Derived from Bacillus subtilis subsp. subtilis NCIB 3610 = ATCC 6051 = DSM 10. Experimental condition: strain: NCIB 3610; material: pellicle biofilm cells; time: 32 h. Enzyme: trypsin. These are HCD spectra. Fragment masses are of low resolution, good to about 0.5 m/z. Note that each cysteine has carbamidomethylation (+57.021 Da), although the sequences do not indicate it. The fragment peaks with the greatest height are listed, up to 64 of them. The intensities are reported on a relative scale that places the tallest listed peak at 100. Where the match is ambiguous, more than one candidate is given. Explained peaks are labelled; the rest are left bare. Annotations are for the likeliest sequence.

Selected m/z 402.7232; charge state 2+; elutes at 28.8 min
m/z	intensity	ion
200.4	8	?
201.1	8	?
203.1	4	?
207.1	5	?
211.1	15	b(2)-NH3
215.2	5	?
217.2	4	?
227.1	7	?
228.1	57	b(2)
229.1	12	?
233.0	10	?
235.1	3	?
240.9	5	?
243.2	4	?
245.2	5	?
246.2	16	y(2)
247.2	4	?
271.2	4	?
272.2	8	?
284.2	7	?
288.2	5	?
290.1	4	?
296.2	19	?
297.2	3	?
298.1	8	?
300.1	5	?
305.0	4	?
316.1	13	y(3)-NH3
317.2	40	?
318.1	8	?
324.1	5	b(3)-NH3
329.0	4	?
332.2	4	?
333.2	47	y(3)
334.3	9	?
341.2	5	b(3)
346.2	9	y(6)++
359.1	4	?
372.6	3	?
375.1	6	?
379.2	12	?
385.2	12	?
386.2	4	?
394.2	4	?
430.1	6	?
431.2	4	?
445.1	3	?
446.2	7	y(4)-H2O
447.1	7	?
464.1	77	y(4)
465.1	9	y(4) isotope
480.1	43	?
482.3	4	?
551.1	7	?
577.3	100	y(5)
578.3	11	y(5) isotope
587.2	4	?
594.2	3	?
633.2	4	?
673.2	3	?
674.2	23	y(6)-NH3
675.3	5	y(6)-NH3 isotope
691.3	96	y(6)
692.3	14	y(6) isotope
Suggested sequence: INIMSAR
Confidence in the match: very strong
Mods: none; Theoretical neutral mass: 803.4324 Da; Mass error: -0.6 ppm; Backbone bonds with an ion: 5 of 6; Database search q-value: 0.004; From protein: Uncharacterized MFS-type transporter YfmI (yfmI, O34440); Protein positions: 342-348; Organism: Bacillus subtilis; Precursor neutral mass: 803.432 Da